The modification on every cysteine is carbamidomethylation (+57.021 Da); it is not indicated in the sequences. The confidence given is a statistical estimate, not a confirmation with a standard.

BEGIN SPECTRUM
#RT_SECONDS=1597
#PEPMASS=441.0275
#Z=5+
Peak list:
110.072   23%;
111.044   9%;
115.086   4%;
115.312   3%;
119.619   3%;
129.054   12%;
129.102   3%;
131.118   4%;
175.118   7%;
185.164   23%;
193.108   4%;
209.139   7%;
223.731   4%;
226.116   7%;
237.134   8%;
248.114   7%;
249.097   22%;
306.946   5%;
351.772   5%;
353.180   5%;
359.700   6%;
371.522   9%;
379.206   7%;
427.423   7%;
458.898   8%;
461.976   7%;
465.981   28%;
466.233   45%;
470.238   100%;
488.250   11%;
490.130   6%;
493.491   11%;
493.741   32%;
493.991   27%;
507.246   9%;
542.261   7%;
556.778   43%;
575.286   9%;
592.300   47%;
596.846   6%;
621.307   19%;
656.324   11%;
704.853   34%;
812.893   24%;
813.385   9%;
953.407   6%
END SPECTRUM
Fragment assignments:
470.238  y13^3+
592.300  y11^2+
556.778  y10^2+
704.853  y13^2+
812.893  y15^2+
185.164  a2
110.072  imm. H
488.250  y9^2+
656.324  y12^2+
575.286  y16^3+
371.522  y10^3+
237.134  internal HV
226.116  internal PQ
175.118  y1
542.261  y15^3+
379.206  internal LQH
209.139  internal HV-CO
359.700  y7^2+
Likeliest peptide: VLQHVSEPQAHQESTRGAAR (high, 90%)
PTMs: none
Formula: C91H149N33O31
Precursor error: -3.9 ppm
Intensity explained: 55%

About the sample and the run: Sample from Homo sapiens. Digestion enzyme: trypsin. Precursor fragmentation: HCD.